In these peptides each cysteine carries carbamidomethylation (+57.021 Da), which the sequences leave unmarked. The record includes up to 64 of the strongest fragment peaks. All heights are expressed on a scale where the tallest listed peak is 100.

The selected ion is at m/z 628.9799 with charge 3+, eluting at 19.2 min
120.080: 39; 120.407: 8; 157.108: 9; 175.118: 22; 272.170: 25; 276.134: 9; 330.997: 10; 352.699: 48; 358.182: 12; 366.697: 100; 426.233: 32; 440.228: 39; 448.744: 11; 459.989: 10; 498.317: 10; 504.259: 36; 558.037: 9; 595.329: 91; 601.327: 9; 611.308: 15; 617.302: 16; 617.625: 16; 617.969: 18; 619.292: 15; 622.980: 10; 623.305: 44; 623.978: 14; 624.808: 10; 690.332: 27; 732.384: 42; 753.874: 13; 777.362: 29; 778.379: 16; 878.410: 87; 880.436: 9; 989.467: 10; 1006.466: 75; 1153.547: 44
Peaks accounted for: y1 +R = 175.118, y5 = 619.292, y6 +A = 690.332, y7 +S = 777.362, y8 +T = 878.410, y9 +Q = 1006.466, y10 +F = 1153.547, b6 = 595.329, b7 +H = 732.384, b7^2+ = 366.697, b8^2+ +F = 440.228, b9^2+ +Q = 504.259, y1-H2O = 157.108, b7-NH3^2+ = 358.182, b12-H2O^2+ = 624.808, p-H2O^3+ = 622.980, p-NH3^3+ = 623.305, int. FQ = 276.134, Imm-F = 120.080
Proposed peptide: RGVAPNHFQTSAGNCLR
Match confidence: 0.99
Modifications: only the fixed ones
Calculated mass: 1883.9173 Da
Share of listed intensity explained: 71%
Backbone bonds with an ion: 8 of 16
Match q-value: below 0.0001
Protein: Small ribosomal subunit protein eS19 (rps-19, O18650)
Protein's organism: Caenorhabditis elegans
Observed mass: 1883.918 Da
Order not shown by the fragments: R1-N6, G13-L16

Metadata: The sample material stems from Caenorhabditis elegans. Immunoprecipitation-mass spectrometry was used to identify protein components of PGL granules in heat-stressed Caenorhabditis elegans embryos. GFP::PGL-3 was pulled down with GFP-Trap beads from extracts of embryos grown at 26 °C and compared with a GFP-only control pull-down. Experimental condition: material: embryos; treatment: heat stress (26 °C); extract: GFP-Trap immunoprecipitation. Protein cleavage by trypsin. The mass spectrometer used was Orbitrap Exploris 480, with HCD as the fragmentation method.